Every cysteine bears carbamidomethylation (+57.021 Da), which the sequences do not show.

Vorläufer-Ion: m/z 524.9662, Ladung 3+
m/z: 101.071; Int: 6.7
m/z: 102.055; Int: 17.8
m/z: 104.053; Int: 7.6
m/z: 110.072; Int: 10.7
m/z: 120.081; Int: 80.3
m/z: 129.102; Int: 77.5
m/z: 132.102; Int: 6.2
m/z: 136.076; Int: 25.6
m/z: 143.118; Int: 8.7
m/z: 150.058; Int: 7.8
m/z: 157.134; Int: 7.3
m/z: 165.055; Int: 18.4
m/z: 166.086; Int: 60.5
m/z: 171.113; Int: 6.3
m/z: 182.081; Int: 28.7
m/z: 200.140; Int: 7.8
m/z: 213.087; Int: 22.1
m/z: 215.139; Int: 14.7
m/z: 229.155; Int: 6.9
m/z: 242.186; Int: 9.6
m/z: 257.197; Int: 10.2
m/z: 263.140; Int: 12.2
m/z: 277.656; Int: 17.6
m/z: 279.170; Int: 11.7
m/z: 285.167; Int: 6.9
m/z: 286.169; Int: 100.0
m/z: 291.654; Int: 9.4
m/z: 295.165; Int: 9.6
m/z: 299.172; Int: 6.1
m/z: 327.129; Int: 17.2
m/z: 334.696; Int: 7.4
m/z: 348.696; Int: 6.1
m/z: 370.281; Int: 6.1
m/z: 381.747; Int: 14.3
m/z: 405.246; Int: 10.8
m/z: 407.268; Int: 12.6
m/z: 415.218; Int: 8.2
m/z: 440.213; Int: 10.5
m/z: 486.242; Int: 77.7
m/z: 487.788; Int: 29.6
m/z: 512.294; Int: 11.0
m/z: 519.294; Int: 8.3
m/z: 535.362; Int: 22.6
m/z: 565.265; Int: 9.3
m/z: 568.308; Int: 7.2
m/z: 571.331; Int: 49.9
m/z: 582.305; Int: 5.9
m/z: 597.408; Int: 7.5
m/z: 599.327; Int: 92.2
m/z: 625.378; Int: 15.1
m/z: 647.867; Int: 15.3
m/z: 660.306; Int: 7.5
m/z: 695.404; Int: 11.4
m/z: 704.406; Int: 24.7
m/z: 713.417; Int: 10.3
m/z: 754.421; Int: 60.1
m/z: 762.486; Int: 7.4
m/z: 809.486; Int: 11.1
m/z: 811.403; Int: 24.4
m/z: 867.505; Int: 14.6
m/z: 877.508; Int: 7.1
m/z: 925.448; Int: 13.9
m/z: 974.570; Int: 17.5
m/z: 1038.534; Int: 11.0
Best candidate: AGRSNLPDNLKKLF (0.99)
Mods: none | Chemical formula: C70H117N21O20 | Theoretical neutral mass: 1571.8784 Da | Cleavages seen: 10 of 13 | Protein match: Cytoplasmic dynein 1 heavy chain 1 (DYNC1H1, Q14204) | Residues: 2023-2036 | Precursor neutral mass: 1571.877 Da | Order taken from the database: A1-R3, S4-N5
Annotation:
m/z 101.07: a(2)
m/z 120.08: imm. F
m/z 166.09: y(1)
m/z 213.09: internal-PD
m/z 242.19: internal-LK
m/z 257.20: internal-KK
m/z 279.17: y(2)
m/z 285.17: b(3)
m/z 291.65: b(6)-NH3 2+
m/z 327.13: internal-PDN
m/z 348.70: b(7) 2+
m/z 370.28: internal-LKK
m/z 381.75: y(6) 2+
m/z 407.27: y(3)
m/z 440.21: internal-NLPD
m/z 486.24: b(5)
m/z 487.79: y(8) 2+
m/z 519.29: precursor-NH3 3+
m/z 535.36: y(4)
m/z 568.31: internal-PDNLK
m/z 571.33: a(6)
m/z 582.31: b(6)-NH3
m/z 599.33: b(6)
m/z 647.87: b(12) 2+
m/z 695.40: b(13)-H2O 2+
m/z 704.41: b(13) 2+
m/z 762.49: y(6)
m/z 811.40: b(8)
m/z 877.51: y(7)
m/z 925.45: b(9)
m/z 974.57: y(8)
m/z 1038.53: b(10)

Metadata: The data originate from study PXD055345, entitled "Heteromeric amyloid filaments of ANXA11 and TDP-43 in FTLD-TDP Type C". The specimen is from Homo sapiens. Experimental condition: material: prefrontal cortex, sarkosyl-insoluble filament extract; clinical group: FTLD-TDP type C; extract: sarkosyl-insoluble, chymotrypsin digest; fraction: 3. The protein sample was treated with chymotrypsin for digestion. Acquisition details: instrument Q Exactive Plus, fragmentation HCD.